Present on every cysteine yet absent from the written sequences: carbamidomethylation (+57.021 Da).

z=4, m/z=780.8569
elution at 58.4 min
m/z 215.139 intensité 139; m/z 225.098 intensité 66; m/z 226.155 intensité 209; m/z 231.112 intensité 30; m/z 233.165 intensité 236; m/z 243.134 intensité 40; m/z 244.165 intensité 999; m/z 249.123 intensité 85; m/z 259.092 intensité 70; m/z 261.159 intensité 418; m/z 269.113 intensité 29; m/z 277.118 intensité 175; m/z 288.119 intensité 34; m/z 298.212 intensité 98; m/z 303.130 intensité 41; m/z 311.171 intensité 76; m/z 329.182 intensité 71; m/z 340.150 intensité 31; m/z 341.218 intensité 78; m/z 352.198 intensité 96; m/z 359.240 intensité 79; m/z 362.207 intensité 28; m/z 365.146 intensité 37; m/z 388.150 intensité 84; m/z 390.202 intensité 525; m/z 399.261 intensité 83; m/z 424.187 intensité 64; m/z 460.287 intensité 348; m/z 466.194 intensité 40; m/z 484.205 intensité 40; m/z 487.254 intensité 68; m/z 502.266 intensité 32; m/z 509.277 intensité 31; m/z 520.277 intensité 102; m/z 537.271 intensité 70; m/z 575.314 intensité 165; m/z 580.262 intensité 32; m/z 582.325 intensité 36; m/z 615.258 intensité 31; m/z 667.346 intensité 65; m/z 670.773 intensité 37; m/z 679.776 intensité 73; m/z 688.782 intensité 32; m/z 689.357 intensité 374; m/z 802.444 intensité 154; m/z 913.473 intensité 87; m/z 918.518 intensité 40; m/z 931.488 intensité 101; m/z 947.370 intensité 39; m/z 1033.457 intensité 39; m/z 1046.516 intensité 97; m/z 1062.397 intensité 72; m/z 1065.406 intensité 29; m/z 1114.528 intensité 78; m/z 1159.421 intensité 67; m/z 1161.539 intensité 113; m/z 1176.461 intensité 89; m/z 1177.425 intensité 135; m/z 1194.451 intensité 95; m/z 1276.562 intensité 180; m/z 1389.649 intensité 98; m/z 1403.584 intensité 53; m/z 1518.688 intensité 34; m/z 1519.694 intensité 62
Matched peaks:
y6	689.357
y4	460.287
y11	1276.562
y5	575.314
y7	802.444
y10	1161.539
y8	931.488
y12	1389.649
y9	1046.516
y8-H2O	913.473
y3	359.240
int KAE-H2O	311.171
int KAE	329.182
y13 M+1	1519.694
b12	1403.584
y13	1518.688
Putative peptide: LIESETNRDDDDKAELDDDELNDTLAR, 90%
Modified residues: none
Theoretical neutral mass: 3119.4015 Da
Precursor mass error: -0.9 ppm
Share of listed intensity explained: 29%
Backbone bonds with an ion: 12 of 26
From protein: Nuclear protein STH1/NPS1 (STH1, P32597)
Organism: Saccharomyces cerevisiae
Order taken from the database: L1-D12, K13-A14, L25-R27

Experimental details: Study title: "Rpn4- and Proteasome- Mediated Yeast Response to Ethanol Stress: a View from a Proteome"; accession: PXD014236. Organism(s): Saccharomyces cerevisiae. Recorded for this sample: medium: YPD. Protein digestion was performed with trypsin. Run on Q Exactive HF.